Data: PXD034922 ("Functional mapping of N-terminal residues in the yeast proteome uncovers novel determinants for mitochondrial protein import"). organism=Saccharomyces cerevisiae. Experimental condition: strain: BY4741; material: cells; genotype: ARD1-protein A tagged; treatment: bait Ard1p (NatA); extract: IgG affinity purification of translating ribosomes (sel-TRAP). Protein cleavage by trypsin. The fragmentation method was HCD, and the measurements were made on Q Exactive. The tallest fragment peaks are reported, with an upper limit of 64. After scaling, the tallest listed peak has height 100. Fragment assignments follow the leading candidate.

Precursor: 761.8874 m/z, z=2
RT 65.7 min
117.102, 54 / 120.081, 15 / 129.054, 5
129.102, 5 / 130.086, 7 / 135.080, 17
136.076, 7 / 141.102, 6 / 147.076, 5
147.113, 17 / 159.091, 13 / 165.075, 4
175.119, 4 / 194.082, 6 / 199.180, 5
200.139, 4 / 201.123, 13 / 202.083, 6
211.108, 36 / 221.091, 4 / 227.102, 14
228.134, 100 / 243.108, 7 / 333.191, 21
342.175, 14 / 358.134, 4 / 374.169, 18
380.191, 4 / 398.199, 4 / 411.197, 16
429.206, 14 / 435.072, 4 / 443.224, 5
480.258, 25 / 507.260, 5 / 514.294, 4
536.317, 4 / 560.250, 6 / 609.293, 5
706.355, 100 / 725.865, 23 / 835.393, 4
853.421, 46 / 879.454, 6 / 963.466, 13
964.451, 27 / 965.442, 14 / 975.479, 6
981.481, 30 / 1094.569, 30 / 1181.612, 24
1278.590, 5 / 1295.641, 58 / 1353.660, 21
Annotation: 120.08 is imm(F); 129.10 is y1-18; 130.09 is y1-17; 147.11 is y1; 159.09 is imm(W); 200.14 is a2; 201.12 is int. SI; 202.08 is int. NS; 211.11 is b2-17; 227.10 is int. PE; 228.13 is b2; 243.11 is int. QN; 333.19 is y2; 342.18 is b3; 374.17 is int. FPE; 411.20 is b4-18; 429.21 is b4; 443.22 is int. QNSI; 480.26 is y3; 560.25 is int. PEFW; 706.36 is y5; 853.42 is y6; 963.47 is y7-18; 964.45 is y7-17; 981.48 is y7; 1094.57 is y8; 1295.64 is y10
Matches:
#1 VQNSIQFPEFWK - 99%
Mods: none
Explained intensity: 72%
Bond coverage: 9 of 11
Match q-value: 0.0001
Species: Saccharomyces cerevisiae
Neutral mass: 1521.760 Da